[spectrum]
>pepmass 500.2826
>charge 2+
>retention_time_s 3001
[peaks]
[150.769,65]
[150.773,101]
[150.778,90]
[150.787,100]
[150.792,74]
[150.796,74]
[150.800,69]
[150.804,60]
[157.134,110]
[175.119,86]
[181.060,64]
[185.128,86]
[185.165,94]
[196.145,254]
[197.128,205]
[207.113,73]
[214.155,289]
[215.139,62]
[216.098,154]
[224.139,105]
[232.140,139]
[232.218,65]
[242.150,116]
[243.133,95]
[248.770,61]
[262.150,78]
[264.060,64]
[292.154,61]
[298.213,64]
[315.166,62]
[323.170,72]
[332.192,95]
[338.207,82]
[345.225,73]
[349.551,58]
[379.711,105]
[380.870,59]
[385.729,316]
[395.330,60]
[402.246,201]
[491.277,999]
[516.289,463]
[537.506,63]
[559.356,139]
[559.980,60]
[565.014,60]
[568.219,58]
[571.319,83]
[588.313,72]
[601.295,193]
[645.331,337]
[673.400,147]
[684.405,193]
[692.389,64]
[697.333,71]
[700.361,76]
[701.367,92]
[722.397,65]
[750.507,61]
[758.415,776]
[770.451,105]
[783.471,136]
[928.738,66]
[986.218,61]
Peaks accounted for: 175.119 -> y1 | 232.140 -> y2 | 345.225 -> y3 | 402.246 -> y4 | 516.289 -> y5 | 645.331 -> y6 | 323.170 -> y6++ | 758.415 -> y7 | 379.711 -> y7++ | 242.150 -> b2 | 224.139 -> b2-H2O | 338.207 -> b3-NH3 | 214.155 -> a2 | 491.277 -> prec-H2O++ | 215.139 -> internal LE-CO | 243.133 -> internal LE
Rank 1: QILENGIGR (very strong, 99%)
Elemental formula: C42H74N14O14; Theoretical neutral mass: 998.5509 Da; Precursor mass error: -0.2 ppm

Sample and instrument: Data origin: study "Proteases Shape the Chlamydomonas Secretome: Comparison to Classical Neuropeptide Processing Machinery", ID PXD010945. Taxonomy: Chlamydomonas reinhardtii. Experimental condition: material: soluble secretome of mating gametes; extract: SDS-PAGE gel slice, tryptic digest. Proteolysis: trypsin. Acquisition was done on Orbitrap Fusion.